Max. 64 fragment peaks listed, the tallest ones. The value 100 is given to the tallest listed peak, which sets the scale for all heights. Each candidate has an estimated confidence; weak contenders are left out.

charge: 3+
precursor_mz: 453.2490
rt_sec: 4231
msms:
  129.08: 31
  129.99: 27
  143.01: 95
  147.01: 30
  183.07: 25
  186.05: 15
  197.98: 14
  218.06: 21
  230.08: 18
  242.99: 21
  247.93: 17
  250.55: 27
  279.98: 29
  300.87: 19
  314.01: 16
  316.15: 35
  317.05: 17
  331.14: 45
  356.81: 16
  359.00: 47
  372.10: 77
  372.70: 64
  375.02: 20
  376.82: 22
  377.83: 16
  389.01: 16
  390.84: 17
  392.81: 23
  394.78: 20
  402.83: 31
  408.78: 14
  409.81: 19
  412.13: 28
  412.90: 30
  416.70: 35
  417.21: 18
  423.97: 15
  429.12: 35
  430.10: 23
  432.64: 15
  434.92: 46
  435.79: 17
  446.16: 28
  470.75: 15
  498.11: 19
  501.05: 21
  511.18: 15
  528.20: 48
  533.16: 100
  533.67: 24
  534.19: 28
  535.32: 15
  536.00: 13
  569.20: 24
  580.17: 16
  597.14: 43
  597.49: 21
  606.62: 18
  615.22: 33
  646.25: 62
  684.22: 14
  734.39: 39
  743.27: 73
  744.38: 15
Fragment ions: 147.01 is y1, 218.06 is y2, 331.14 is y3, 446.16 is y4, 533.16 is y5, 646.25 is y6, 743.27 is y7, 372.10 is y7(2+), 242.99 is b2, 429.12 is b4, 528.20 is b5, 615.22 is b6, 356.81 is b7(2+), 129.08 is y1-H2O, 412.13 is b4-NH3, 511.18 is b5-NH3, 744.38 is y7 13C
Sequences that fit:
* NKDAVSPLSDLAK	99%
Modifications: none | Elemental formula: C58H100N16O21 | Theoretical neutral mass: 1356.7249 Da | Mass error: +0.2 ppm | Intensity explained: 37% | Backbone bonds with an ion: 10 of 12 | Protein: 2-oxoglutarate dehydrogenase E1 component (odhA, Q59106) | Measured neutral mass: 1356.725 Da | Residues whose order the peaks leave open: N1-K2, D3-A4

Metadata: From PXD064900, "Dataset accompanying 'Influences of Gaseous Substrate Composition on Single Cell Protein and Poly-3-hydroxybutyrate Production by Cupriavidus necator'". The sample comes from Cupriavidus necator H16. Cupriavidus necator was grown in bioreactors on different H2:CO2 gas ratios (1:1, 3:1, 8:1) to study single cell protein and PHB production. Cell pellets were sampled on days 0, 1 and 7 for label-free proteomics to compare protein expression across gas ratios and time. Conditions of this sample: strain: H16 (ATCC 17699); material: cell pellet; medium: defined minimal medium DSM 55 modified. The digest was prepared with trypsin. The instrument was Orbitrap Fusion Lumos. The fragment scans are low resolution (about ±0.5 m/z).